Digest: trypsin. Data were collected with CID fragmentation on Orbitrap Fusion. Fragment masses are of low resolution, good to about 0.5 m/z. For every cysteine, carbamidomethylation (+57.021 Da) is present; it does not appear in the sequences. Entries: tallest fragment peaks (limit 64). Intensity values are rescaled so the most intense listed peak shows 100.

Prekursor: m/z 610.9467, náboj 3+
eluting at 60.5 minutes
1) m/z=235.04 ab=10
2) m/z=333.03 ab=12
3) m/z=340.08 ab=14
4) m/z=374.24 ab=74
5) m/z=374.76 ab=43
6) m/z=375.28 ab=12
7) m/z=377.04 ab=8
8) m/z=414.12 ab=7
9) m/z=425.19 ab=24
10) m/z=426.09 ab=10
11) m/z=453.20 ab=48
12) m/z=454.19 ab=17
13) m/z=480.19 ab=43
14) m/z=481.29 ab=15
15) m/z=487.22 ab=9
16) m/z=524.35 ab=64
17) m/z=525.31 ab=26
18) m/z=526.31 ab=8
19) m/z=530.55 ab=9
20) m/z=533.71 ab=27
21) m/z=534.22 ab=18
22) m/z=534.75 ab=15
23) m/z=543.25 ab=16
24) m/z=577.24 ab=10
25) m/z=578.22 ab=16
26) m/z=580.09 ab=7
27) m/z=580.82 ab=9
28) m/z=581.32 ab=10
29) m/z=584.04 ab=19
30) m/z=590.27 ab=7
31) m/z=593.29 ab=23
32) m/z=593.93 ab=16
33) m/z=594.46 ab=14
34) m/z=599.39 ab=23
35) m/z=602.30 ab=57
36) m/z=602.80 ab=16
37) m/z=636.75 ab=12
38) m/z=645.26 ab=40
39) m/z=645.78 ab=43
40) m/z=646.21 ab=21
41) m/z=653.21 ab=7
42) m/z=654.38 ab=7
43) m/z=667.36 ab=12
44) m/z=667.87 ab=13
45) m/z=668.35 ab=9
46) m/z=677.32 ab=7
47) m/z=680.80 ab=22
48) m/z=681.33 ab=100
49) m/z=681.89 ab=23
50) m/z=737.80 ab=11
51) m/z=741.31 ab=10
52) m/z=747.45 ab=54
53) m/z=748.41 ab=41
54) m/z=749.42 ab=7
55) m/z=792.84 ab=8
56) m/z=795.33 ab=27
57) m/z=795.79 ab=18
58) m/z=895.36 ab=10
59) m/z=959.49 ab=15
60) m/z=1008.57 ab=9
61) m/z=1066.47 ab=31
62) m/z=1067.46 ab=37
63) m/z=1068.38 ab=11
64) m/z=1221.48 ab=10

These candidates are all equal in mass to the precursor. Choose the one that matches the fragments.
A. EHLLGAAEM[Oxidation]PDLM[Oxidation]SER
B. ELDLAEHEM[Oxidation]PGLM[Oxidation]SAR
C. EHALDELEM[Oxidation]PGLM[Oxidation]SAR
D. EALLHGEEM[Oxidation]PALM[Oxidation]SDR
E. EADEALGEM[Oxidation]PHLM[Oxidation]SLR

B, which is ELDLAEHEM[Oxidation]PGLM[Oxidation]SAR. The b and y ions that match come to 2 for A, 11 for B, 6 for C, 4 for D and 1 for E.

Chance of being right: 99%
Fragment ions: 333.03 y3 | 340.08 b3-H2O | 374.24 y7^2 | 453.20 b4-H2O | 454.19 b4-H2O isotope | 480.19 y4 | 481.29 y4 isotope | 524.35 b5-H2O or y14-H2O^3 | 530.55 y14^3 | 533.71 b9-H2O^2 | 580.82 y10^2 | 593.29 y5 | 645.78 y11^2 | 653.21 b6-H2O | 654.38 b6-NH3 | 667.36 b12-H2O^2 | 680.80 y12^2 | 737.80 y13^2 | 747.45 y7 | 795.33 y14^2